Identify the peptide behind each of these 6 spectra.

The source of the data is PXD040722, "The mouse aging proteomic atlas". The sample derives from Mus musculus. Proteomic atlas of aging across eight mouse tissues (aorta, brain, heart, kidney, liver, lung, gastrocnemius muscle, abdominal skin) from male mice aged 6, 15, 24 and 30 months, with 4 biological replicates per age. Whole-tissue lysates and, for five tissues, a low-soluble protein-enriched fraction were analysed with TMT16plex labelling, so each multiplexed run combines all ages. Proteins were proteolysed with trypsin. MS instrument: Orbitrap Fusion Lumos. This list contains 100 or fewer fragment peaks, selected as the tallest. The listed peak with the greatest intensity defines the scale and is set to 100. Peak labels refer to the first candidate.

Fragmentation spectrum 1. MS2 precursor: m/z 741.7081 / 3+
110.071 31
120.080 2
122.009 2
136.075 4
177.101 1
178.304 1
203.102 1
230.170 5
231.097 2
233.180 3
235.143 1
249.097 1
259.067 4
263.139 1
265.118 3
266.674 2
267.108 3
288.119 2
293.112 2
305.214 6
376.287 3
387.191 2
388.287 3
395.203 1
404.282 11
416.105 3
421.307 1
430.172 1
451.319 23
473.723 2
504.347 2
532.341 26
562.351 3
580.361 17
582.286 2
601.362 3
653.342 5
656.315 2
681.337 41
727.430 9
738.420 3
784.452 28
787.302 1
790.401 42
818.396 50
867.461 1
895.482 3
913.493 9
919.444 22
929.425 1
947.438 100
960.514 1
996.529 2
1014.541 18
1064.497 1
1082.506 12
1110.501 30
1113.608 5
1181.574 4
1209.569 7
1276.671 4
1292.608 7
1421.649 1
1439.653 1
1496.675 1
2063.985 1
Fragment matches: b5 = 947.438; b4 = 818.396; a4 = 790.401; b3 = 681.337; Imm-H = 110.071; b6 = 1110.501; y4 = 784.452; b2 = 532.341; y1 = 451.319; a5 = 919.444; y6 = 1014.541; y2 = 580.361; a6 = 1082.506; b1 = 404.282; y3 = 727.430; y5 = 913.493; b8-18 = 1292.608; b7 = 1209.569; intact tag = 305.214; a3 = 653.342; y7 = 1113.608; Imm-Y = 136.075; y8 = 1276.671; a7 = 1181.574; int. HE = 267.108; a1 = 376.287; y2-18 = 562.351; y5-18 = 895.482; int. EY-28 = 265.118; int. C[+45.9877]HE = 416.105; int. EY = 293.112; Imm-F = 120.080; int. TE = 231.097; int. TEG = 288.119; y6-18 = 996.529; a2 = 504.347; b10 = 1496.675; b9-18 = 1421.649; int. YV-28 = 235.143; int. TE-28 = 203.102; int. HE-18 = 249.097; int. HEY = 430.172; b9 = 1439.653; int. YV = 263.139; b5-18 = 929.425
Best candidate: [+304.2071]-VQC[+45.9877]HEYVTEGFEK[+304.2071], 90%

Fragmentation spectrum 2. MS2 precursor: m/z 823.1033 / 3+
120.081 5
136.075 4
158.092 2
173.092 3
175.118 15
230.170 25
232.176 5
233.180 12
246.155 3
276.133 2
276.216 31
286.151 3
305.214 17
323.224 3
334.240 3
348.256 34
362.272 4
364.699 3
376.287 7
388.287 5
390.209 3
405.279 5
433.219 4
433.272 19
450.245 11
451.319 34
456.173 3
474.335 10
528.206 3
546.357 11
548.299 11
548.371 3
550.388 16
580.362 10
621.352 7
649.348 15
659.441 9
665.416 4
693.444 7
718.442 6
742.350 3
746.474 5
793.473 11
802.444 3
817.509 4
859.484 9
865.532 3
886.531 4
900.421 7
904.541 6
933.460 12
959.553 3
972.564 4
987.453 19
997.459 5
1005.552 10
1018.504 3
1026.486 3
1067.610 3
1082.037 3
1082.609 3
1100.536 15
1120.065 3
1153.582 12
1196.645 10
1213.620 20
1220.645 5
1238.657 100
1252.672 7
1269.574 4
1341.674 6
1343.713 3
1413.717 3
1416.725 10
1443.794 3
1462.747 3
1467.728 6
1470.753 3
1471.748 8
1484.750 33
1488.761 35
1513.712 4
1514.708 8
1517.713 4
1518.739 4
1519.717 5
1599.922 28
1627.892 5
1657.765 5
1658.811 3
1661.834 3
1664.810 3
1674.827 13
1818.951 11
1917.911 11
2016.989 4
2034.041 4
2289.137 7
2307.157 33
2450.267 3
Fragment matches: y1 = 451.319; intact tag = 305.214; y2 = 550.388; b3 = 649.348; b12 = 1674.827; y13 = 1818.951; b2 = 548.299; b14 = 1917.911; y4 = 793.473; y6 = 1005.552; b5 = 859.484; a3 = 621.352; y15 = 2034.041; y3 = 665.416; b6 = 972.564; b15 = 2016.989; b10 = 1462.747
Best candidate: [+304.2071]-ENTPLLNC[+45.9877]ARPDQDVK[+304.2071], 90%

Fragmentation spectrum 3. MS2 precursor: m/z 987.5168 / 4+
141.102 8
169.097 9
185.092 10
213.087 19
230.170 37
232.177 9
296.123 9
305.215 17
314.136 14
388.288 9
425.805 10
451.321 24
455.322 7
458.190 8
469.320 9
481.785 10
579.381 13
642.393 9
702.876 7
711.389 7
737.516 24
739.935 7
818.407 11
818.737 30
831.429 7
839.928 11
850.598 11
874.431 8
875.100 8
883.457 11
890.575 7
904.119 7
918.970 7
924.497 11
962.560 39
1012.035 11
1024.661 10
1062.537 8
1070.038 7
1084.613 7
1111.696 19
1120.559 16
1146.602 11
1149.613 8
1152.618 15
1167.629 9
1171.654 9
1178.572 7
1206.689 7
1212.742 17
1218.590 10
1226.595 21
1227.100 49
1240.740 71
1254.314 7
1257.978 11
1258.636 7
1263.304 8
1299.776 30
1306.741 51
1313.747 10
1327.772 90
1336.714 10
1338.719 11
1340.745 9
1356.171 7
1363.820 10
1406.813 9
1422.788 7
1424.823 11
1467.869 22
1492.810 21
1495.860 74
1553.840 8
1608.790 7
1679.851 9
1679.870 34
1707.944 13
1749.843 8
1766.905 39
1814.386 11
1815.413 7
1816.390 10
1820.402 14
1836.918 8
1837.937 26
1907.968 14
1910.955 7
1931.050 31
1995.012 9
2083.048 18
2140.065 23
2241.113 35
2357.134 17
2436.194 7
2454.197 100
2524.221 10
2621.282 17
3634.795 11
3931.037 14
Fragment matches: b7 = 1327.772; b9 = 1495.860; b6 = 1240.740; y9 = 1306.741; y22^2 iso1 = 1227.100; y6 = 962.560; a7 = 1299.776; y1 = 451.321; b1 = 737.516; a9 = 1467.869; y22^2 = 1226.595; y11 = 1492.810; b5 = 1111.696; intact tag = 305.215; a6 = 1212.742; y20^2 = 1120.559; int. ESP = 314.136; y16 = 1907.968; b11 = 1707.944; y2 = 579.381; b15-17^2 = 1012.035; b13-18^2 = 924.497; b2 = 850.598; b8 = 1424.823; y13^2 = 839.928; y14^2 = 883.457; b2^2 = 425.805; b4 = 1024.661; y6^2 = 481.785; b8-18 = 1406.813; int. ESP-18 = 296.123; b3^2 = 469.320; y17 = 1995.012; y15 = 1836.918; int. PDTGS = 458.190; y10-17^2 = 702.876; y15^2 = 918.970; y10^2 = 711.389; y19^2 = 1070.038; y13-17^2 = 831.429
Best candidate: (tmtpro)-K(tmtpro)LSSSESPAPDTGSSAASGEADTSRPGTQQK(tmtpro), 99%

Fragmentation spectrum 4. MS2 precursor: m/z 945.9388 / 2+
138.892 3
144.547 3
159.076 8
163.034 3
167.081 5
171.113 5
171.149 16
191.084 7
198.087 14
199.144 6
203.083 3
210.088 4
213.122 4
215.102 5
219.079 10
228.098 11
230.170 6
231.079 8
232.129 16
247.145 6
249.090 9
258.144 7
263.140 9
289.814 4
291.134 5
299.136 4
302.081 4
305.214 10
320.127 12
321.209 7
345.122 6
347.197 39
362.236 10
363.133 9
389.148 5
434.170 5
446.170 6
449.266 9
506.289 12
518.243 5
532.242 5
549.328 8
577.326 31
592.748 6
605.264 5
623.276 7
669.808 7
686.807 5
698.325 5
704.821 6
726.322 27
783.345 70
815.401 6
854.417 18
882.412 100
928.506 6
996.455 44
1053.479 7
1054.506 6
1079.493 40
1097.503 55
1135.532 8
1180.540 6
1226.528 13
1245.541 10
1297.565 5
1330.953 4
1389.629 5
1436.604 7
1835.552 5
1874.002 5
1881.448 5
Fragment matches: b7 = 882.412; b6 = 783.345; b9 = 1097.503; b8 = 996.455; b9-18 = 1079.493; b4 = 577.326; b5 = 726.322; a7 = 854.417; int. VV-28 = 171.149; y2 = 232.129; b10-18 = 1226.528; int. TM[+15.9949]A = 320.127; b3 = 506.289; int. M[+15.9949]A = 219.079; b1 = 362.236; intact tag = 305.214; b2 = 449.266; int. NTM[+15.9949] = 363.133; int. TM[+15.9949] = 249.090; a4 = 549.328; int. TM[+15.9949]-18 = 231.079; int. AS = 159.076; int. M[+15.9949]A-28 = 191.084; int. SAV = 258.144; int. NTM[+15.9949]-18 = 345.122; int. VV = 199.144; b10-64 = 1180.540; b11-18 = 1297.565; int. AV = 171.113; a5 = 698.325; int. NTM[+15.9949]A = 434.170; y2-17 = 215.102
Best candidate: [+304.2071]-GSGAC[+45.9877]GVNTM[+15.9949]ASSAVVN, 90%

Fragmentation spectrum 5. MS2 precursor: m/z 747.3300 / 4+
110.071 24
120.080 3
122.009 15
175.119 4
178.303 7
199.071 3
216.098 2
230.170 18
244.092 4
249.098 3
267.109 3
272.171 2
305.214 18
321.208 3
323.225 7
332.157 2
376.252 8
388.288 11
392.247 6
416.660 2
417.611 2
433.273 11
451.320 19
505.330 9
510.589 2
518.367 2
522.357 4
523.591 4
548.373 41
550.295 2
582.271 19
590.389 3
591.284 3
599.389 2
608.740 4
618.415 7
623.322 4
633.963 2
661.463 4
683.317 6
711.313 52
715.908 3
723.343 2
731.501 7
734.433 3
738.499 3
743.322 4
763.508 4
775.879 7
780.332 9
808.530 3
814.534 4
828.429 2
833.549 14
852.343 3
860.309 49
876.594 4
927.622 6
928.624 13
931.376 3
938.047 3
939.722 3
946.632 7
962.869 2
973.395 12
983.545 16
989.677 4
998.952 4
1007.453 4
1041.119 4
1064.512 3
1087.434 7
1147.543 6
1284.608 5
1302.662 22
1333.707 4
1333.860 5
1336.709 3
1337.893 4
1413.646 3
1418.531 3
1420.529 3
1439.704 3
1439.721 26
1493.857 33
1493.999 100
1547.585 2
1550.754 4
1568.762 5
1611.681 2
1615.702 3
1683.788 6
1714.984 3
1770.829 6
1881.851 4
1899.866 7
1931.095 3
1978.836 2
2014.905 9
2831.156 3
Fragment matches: b4 = 711.313; b5 = 860.309; y9 = 1439.721; Imm-H = 110.071; y8 = 1302.662; b3 = 582.271; y1 = 451.320; intact tag = 305.214; y5 = 983.545; b6 = 973.395; b2 = 433.273; b1 = 376.252; y13 = 1899.866; b7 = 1087.434; y10-18^2 = 775.879; y12 = 1770.829; a4 = 683.317; y11 = 1683.788; y10 = 1568.762; y14^2 = 1007.453; y13-18 = 1881.851; y10^3 = 523.591; y7^2 = 623.322; y14-17^2 = 998.952; y10-18 = 1550.754; b10 = 1418.531; Imm-F = 120.080; y2-17 = 590.389; b11 = 1547.585; y13^3 = 633.963
Best candidate: [+304.2071]-AGC[+45.9877]EC[+45.9877]LNESDEHGFDNC[+45.9877]LRK[+304.2071], 90%

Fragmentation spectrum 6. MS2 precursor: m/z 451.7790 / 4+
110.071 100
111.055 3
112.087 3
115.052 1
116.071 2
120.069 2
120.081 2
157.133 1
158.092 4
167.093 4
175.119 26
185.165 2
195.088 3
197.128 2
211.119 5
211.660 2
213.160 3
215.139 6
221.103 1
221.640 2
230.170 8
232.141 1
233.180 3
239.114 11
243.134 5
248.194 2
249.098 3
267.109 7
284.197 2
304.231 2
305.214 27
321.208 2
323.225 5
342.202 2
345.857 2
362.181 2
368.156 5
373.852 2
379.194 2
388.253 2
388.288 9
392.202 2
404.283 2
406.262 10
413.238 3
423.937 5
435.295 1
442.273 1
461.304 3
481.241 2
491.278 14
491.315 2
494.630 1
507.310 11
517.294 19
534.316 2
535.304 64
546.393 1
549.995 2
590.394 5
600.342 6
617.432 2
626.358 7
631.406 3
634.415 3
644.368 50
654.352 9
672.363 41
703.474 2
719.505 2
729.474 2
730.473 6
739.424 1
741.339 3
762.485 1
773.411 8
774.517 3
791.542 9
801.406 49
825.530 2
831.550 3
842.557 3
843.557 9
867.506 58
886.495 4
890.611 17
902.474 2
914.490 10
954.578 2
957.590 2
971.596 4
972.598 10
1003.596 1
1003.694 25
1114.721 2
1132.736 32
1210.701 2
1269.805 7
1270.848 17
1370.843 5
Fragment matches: Imm-H = 110.071; b2 = 535.304; a3 = 644.368; b4 = 801.406; b3 = 672.363; y7 = 1132.736; intact tag = 305.214; y1 = 175.119; y6 = 1003.694; b2-18 = 517.294; y5 = 890.611; int. TH = 239.114; a2 = 507.310; b5 = 914.490; a1 = 406.262; y4 = 791.542; b3-18 = 654.352; a4 = 773.411; y8 = 1269.805; int. HE = 267.109; int. EI-28 = 215.139; y2-17 = 590.394; y9 = 1370.843; y8^3 = 423.937; int. THE = 368.156; int. TH-28 = 211.119; int. EI = 243.134; y1-17 = 158.092; a5 = 886.495; y4-17 = 774.517; Imm-R-17 = 112.087; int. HE-18 = 249.098; int. EIVA = 413.238; int. IV = 213.160; int. IV-28 = 185.165; int. IVA = 284.197; int. EIV = 342.202; y3-17 = 703.474; y7-18 = 1114.721; b4-18^2 = 392.202; int. ALK(tmtpro) = 617.432; int. THEI = 481.241; int. LK(tmtpro) = 546.393; int. TH-18 = 221.103
Best candidate: (tmtpro)-ETHEIVALK(tmtpro)R, 99%